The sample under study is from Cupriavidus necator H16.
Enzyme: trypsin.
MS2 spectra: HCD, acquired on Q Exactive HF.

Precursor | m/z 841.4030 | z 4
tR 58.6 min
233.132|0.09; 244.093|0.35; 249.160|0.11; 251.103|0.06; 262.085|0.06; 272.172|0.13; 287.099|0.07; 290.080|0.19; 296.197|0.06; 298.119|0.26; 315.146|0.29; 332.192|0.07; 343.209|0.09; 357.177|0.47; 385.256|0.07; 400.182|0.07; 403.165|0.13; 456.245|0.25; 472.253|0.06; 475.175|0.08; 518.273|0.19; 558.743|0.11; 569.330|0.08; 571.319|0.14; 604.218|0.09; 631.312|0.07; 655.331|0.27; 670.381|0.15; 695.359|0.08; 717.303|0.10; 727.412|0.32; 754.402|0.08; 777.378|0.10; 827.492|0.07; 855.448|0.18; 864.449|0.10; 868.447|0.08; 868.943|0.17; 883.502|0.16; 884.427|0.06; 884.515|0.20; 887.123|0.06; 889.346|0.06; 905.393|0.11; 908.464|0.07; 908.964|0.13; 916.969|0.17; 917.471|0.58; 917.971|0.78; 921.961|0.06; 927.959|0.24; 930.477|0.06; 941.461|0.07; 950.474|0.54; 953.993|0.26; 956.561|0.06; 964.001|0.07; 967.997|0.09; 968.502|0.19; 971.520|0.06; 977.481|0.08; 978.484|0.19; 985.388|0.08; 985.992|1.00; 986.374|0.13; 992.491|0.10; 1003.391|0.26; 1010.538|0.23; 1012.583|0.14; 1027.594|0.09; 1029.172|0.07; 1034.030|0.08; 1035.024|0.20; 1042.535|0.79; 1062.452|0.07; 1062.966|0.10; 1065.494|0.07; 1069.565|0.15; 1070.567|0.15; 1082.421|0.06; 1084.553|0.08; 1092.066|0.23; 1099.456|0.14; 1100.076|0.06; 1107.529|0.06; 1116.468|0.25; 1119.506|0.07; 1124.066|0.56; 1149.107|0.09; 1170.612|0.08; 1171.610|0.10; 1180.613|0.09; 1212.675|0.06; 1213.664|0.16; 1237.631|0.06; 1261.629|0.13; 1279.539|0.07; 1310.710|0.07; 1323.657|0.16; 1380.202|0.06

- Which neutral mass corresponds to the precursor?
  Take the m/z, subtract 1.00728, multiply what remains by 4, and you get 3361.583 Da.

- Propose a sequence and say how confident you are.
  WQC[+57.0215]ELGN[+0.9840]NLYIAGDM[+15.9949]LRDEVLTVHWQGK, probability 90%

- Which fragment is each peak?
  [(244.093, "int AGD"), (262.085, "int C[+57.0215]E-CO"), (287.099, "int GN[+0.9840]N"), (290.080, "int C[+57.0215]E"), (298.119, "b2-NH3"), (315.146, "b2"), (332.192, "y3"), (357.177, "int IAGD"), (400.182, "int LGN[+0.9840]N"), (403.165, "int C[+57.0215]EL"), (475.175, "b3"), (518.273, "y4"), (604.218, "b4"), (655.331, "y5"), (695.359, "y18+++"), (717.303, "b5"), (754.402, "y6"), (855.448, "y7"), (864.449, "y14++"), (889.346, "b7"), (921.961, "y15++"), (941.461, "y16-H2O++"), (950.474, "y16++"), (953.993, "y17-CH4SO++"), (977.481, "y17-NH3++"), (985.388, "b8-H2O"), (985.992, "y17++"), (986.374, "b8-NH3"), (1003.391, "b8"), (1010.538, "y18-CH4SO++"), (1034.030, "y18-NH3++"), (1042.535, "y18++"), (1092.066, "y19-CH4SO++"), (1099.456, "b9-NH3"), (1124.066, "y19++"), (1171.610, "y20-H2O++"), (1180.613, "y20++"), (1237.631, "y21++"), (1279.539, "b10"), (1323.657, "y23++"), (1380.202, "y24++")]

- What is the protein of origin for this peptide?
  Hypothetical membrane associated protein (H16_A2637, Q0K8F2), residues 62 to 89.

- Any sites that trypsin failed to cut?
  1, located after R17.